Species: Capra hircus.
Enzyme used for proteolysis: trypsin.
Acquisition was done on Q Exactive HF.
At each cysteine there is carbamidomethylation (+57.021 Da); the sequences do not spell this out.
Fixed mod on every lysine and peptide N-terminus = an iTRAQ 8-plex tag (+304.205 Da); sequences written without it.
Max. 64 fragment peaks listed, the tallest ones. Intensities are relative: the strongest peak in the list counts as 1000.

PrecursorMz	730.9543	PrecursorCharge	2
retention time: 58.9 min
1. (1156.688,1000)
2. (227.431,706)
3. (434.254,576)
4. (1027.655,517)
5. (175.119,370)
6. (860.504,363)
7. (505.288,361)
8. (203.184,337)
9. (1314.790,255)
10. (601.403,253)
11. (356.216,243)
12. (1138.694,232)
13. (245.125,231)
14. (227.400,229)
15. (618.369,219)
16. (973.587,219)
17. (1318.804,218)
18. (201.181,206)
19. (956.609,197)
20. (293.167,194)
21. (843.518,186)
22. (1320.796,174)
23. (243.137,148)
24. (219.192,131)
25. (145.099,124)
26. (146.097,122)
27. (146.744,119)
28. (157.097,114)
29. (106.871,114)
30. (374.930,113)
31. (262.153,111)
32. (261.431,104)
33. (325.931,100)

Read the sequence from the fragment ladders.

For the precursor at m/z 730.9543 in charge state 2+, the neutral mass is 1459.894 Da.

y fragments, read from the C-terminus, starting with one water and one proton (19.018):
y1 175.119: +156.101 = R
y2 262.153: +87.034 = S
y? 601.403: +339.250 = an open gap
y? 843.518: +242.115 = a gap consistent with E + L/I, or N + Q
y? 956.609: +113.091 = L/I
y? 1027.655: +71.046 = A
Subtract the last y ion from the whole peptide (MH+): 433.25 = E with the terminal +304.21

b ladder, read from the N-terminal end, beginning with a proton (1.007):
b1 434.254: +433.247 = E with the terminal +304.21
b2 505.288: +71.034 = A
b3 618.369: +113.081 = L/I
b5 860.504: +242.135 = a gap consistent with E + L/I
b6 973.587: +113.083 = L/I

b 973.587 plus y 262.153 differs from the neutral mass plus two protons by 226.17 = perhaps L/I + L/I

Together the steps give EAL(242.135 Da)L(226.17 Da)SR, with each open stretch written as its mass. Leu and Ile weigh the same, so both are written L.

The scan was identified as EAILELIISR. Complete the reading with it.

LE accounts for the 242.135 gap (calc. 242.127).
II accounts for the 226.17 gap (calc. 226.168).
Whole peptide: calculated 1459.892 Da, measured 1459.894.

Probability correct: 99%
Assignments: y1 = 175.12; y2 = 262.15; y5 = 601.40; y7 = 843.52; y8 = 956.61; y9 = 1027.66; b1 = 434.25; b2 = 505.29; b3 = 618.37; b5 = 860.50; b6 = 973.59; y2-NH3 = 245.13; internal ILE = 356.22